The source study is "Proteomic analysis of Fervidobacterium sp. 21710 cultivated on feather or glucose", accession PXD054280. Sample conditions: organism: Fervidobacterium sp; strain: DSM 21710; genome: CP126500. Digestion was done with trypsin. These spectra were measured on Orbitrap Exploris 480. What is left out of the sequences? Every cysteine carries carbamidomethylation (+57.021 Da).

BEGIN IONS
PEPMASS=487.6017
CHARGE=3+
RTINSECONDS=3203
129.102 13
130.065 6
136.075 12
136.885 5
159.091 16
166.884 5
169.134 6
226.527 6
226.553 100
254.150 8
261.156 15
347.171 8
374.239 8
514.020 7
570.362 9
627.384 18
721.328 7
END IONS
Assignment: YKENWLGPVINK 0.90
Mods: none | Chemical formula: C69H105N17O18 | Calculated mass: 1459.7823 Da | Bond coverage: 5 of 11 | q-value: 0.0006 | Observed mass: 1459.783 Da | Residues whose order the peaks leave open: Y1-W5, P8-V9, N11-K12
Peak assignments:
129.102  y(1)-H2O
136.075  immonium Y
159.091  immonium W
254.150  internal GPV
261.156  y(2)
374.239  y(3)
570.362  y(5)
627.384  y(6)
721.328  b(5)